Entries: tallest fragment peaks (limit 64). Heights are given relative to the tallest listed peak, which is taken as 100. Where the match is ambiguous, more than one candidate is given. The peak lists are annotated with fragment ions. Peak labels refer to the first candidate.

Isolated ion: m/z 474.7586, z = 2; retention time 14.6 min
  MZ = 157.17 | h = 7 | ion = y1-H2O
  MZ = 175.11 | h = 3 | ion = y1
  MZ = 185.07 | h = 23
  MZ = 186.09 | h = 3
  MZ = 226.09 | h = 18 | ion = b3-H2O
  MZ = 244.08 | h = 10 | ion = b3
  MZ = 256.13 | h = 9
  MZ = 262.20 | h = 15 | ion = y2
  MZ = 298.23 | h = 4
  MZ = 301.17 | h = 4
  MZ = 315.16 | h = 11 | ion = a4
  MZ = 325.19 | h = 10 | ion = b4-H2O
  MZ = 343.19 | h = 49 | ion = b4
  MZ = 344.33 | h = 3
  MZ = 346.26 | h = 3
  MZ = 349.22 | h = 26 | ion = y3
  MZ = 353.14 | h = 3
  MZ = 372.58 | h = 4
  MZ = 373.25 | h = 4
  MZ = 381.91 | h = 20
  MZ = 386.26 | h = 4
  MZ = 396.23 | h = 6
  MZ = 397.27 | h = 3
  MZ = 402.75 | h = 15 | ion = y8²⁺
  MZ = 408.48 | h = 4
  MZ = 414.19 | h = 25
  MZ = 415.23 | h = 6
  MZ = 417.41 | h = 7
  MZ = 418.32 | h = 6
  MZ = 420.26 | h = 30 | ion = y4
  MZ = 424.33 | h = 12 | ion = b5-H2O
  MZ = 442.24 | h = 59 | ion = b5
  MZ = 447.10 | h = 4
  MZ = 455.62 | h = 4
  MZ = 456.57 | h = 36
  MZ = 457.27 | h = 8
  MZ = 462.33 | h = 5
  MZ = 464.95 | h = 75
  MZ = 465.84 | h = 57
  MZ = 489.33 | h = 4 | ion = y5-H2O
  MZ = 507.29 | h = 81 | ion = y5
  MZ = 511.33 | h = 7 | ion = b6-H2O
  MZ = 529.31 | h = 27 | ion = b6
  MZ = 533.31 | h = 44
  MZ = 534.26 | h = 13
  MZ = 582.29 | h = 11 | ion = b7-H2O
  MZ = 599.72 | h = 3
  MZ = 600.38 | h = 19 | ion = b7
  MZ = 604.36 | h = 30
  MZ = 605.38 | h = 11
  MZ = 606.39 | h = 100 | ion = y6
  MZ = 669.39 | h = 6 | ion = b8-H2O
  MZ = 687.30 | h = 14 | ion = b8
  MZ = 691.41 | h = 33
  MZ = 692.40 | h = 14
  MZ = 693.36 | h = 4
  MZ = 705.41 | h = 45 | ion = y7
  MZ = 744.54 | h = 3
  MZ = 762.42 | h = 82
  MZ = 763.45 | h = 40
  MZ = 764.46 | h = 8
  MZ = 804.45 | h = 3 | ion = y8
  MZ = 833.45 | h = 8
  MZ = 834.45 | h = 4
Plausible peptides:
1. GSVVVSASSR (confidence 0.99)
Calculated monoisotopic mass: 947.5036 Da | Error: -1.0 ppm | Intensity explained: 48% | Cleavages seen: 8 of 9 | Precursor neutral mass: 947.503 Da | Order not shown by the fragments: G1-S2

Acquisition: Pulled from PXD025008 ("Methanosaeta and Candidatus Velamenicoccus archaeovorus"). Protease: trypsin. MS/MS on LTQ Orbitrap Velos, fragmentation by CID. MS2 resolution: low (0.5 m/z tolerance).